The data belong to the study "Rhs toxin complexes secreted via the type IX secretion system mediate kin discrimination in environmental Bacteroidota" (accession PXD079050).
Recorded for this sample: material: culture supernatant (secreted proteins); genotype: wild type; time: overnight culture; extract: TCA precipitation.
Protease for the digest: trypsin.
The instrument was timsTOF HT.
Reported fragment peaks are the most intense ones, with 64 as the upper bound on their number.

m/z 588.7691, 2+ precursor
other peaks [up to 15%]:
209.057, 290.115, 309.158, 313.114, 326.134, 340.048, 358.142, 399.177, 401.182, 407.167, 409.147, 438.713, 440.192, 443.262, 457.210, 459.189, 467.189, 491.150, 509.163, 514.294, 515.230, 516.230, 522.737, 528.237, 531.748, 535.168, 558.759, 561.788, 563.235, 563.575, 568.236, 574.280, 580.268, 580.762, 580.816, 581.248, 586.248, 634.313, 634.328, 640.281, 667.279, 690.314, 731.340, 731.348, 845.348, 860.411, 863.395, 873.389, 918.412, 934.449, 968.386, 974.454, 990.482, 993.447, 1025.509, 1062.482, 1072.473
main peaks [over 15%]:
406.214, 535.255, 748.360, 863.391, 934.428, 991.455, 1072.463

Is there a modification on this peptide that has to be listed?
Yes. Modification entry: carbamidomethylation on C10.

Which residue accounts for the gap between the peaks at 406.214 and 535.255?
Delta = 129.041; match: glutamate (E) (residue mass 129.043).

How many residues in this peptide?
The peptide is 11 residues long.

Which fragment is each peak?
406.21	y3 +VC[+57.0215]K
535.26	y4 +E
634.33	y5 +V
748.36	y6 +N
863.39	y7 +D
934.43	y8 +A
991.46	y9 +G
1062.48	y10 +A
531.75	y10 2+
290.12	y2-NH3
309.16	y5-NH3 2+
731.34	y6-NH3
522.74	y10-H2O 2+

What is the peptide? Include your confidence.
NAGADNVEVC[+57.0215]K
Assignment confidence: 0.99
Next best: nothing close

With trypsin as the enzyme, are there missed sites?
Zero missed sites.

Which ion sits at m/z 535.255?
For m/z 535.255, the assignment is y4: the last 4 residues (EVCK), charge 1+.

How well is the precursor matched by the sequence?
m/z calculated: 588.7693. Resulting error: -0.4 ppm.